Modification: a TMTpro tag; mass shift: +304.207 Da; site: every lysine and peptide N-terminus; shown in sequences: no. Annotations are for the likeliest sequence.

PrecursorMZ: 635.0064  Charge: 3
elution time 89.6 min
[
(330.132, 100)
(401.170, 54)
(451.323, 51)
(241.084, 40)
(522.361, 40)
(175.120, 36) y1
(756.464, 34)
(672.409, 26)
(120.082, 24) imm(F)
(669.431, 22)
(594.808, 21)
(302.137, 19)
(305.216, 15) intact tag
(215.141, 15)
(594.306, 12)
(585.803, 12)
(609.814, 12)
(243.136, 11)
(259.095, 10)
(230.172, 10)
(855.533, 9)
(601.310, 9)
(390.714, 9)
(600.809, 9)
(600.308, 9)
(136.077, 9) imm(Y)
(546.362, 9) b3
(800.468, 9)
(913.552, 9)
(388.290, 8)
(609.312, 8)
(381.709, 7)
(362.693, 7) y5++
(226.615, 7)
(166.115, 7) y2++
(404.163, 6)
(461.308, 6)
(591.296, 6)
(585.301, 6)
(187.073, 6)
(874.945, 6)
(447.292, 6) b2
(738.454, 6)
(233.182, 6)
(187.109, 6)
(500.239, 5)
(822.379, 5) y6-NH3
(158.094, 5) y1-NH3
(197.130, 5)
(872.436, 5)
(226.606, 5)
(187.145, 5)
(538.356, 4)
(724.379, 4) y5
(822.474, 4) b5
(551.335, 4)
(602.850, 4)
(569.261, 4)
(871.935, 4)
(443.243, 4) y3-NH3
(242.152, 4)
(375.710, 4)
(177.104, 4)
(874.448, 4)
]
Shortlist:
  AAVFEEIDTYERR (0.90)
Chemical formula: C78[13C]7H132N20[15N]2O27
Calculated mass: 1901.9808 Da
Precursor error: +8.7 ppm
Share of listed intensity explained: 16%
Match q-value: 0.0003
Observed mass: 1901.997 Da
Residues whose order the peaks leave open: A1-A2, F4-E5, E6-D8, T9-E11

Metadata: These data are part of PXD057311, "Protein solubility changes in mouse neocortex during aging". Derived from Mus musculus. Sample details: run type: fraction series; material: neocortex; fraction: basic pH fraction 54. The protein sample was treated with trypsin for digestion. Mass spectrometer Orbitrap Exploris 480, fragmentation HCD.